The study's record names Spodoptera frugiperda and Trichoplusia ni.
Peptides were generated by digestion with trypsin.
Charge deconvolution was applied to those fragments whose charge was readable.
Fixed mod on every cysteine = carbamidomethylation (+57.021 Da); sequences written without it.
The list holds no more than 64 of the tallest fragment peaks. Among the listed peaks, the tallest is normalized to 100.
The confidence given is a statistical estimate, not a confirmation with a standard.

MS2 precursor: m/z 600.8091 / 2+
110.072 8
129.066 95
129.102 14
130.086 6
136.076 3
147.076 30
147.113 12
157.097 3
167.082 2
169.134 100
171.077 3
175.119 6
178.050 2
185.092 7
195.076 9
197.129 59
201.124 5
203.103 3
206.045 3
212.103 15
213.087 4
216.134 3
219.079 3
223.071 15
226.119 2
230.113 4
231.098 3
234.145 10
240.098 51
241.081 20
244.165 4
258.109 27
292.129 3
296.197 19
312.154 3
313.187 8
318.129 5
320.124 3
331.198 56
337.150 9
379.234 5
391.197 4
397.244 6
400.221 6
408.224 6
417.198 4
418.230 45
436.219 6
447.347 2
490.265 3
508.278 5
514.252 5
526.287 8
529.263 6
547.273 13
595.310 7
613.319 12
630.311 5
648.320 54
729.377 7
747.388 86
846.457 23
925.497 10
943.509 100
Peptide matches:
1) EQPVVTESPSK, 99%
PTMs: none
Chemical formula: C51H85N13O20
Monoisotopic mass: 1199.6034 Da
Precursor error: +0.2 ppm
Share of listed intensity explained: 77%
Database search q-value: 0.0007
Precursor neutral mass: 1199.604 Da
Order not fixed by the main ion series: E1-Q2
Fragment assignments: 943.509 is y9, 169.134 is int. PV-CO, 747.388 is y7, 197.129 is int. PV, 331.198 is y3, 648.320 is y6, 240.098 is b2-H2O, 418.230 is y4, 258.109 is b2, 846.457 is y8, 241.081 is b2-NH3, 296.197 is int. PVV, 129.102 is y1-H2O, 547.273 is y5, 613.319 is int. PVVTES, 147.113 is y1, 925.497 is y9-H2O, 234.145 is y2, 337.150 is b3-H2O, 526.287 is int. PVVTE, 313.187 is y3-H2O, 729.377 is y7-H2O, 185.092 is int. SP, 436.219 is b4-H2O, 397.244 is int. PVVT, 400.221 is y4-H2O, 130.086 is y1-NH3, 529.263 is y5-H2O, 201.124 is int. VT, 630.311 is y6-H2O, 318.129 is int. TES, 230.113 is a2, 213.087 is int. TE-H2O, 417.198 is int. VTES, 216.134 is y2-H2O, 157.097 is int. SP-CO, 203.103 is int. TE-CO, 231.098 is int. TE, 167.082 is int. SP-H2O, 226.119 is int. QP